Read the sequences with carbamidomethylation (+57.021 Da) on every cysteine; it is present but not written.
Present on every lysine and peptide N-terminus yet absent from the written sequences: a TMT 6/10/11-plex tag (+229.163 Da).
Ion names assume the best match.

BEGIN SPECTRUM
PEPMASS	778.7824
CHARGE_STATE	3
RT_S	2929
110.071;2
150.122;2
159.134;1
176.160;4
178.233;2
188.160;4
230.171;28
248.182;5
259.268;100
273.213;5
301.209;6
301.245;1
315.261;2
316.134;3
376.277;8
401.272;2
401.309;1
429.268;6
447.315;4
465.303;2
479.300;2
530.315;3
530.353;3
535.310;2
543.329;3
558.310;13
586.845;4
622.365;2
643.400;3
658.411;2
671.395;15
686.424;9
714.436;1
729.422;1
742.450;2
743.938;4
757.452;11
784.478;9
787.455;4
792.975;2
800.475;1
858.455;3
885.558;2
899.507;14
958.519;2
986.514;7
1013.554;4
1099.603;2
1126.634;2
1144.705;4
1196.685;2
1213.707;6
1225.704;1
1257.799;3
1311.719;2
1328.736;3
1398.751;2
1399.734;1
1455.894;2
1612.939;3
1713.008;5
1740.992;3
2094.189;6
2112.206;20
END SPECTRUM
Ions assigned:
m/z 376.28: y1 +K
m/z 447.32: y2 +A
m/z 301.21: b1 +A
m/z 429.27: b2 +Q
m/z 558.31: b3 +E
m/z 671.40: b4 +L
m/z 784.48: b5 +I
m/z 899.51: b6 +N[Deamidated]
m/z 1013.55: b7 +N
m/z 1126.63: b8 +L
m/z 742.45: b9^2 +K
m/z 1612.94: b10 +E
m/z 1740.99: b11 +Q
m/z 530.35: y3-64
m/z 658.41: y4-64
m/z 787.46: y5-64
m/z 1257.80: y7-64
m/z 273.21: a1
m/z 401.27: a2
m/z 530.32: a3
m/z 643.40: a4
m/z 1713.01: a11
m/z 757.45: precursor-64^3
m/z 714.44: internal NLKE
m/z 230.17: intact tag
Call: AQELIN[Deamidated]NLKEQM[Oxidation]AK (almost certain, 98%)
Formula: C93[13C]12H179N22[15N]3O31S
Calculated monoisotopic mass: 2333.3233 Da
Share of listed intensity explained: 42%
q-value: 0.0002
Protein's organism: Bacillus subtilis
Measured neutral mass: 2333.325 Da
Order not fixed by the main ion series: none

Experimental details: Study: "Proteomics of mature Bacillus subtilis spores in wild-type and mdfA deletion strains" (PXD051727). The sample derives from Bacillus subtilis PY79. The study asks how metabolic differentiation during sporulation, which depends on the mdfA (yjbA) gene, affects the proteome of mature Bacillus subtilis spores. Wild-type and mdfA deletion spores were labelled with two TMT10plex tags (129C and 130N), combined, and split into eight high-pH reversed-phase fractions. Recorded for this sample: strain: PY79; material: mature spores; extract: high pH reversed-phase peptide fraction; fraction: 4. Proteolysis: trypsin. MS instrument: Orbitrap Fusion.